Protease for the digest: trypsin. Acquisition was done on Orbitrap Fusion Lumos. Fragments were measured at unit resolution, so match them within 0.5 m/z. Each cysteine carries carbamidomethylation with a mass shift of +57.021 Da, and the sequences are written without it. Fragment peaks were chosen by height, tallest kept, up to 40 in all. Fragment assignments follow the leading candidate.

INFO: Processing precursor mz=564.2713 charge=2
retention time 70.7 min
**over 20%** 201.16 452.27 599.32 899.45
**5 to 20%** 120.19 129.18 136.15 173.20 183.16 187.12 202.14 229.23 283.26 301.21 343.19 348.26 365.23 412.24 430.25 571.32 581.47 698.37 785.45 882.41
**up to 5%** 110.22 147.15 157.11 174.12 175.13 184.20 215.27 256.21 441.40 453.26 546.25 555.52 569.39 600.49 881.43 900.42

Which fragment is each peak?
y1 (147.15); y2 (365.23); y3 (452.27); y4 (599.32); y5 (698.37); y6 (785.45); y7 (899.45); b2 (229.23); b3 (343.19); b4 (430.25); y1-H2O (129.18); y2-NH3 (348.26); y7-H2O (881.43); y7-NH3 (882.41); b4-H2O (412.24); a2 (201.16); imm(F) (120.19); y3 isotope (453.26); y4 isotope (600.49); y7 isotope (900.42)

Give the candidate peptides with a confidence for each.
{"DINSVFSW[Dioxidation]K": "probable, 90%"}

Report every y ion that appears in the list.
y1, y2, y3, y4, y5, y6 and y7.

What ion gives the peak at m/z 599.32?
At m/z 599.32 the ion is y4, which denotes the last 4 residues (FSWK), charge 1+.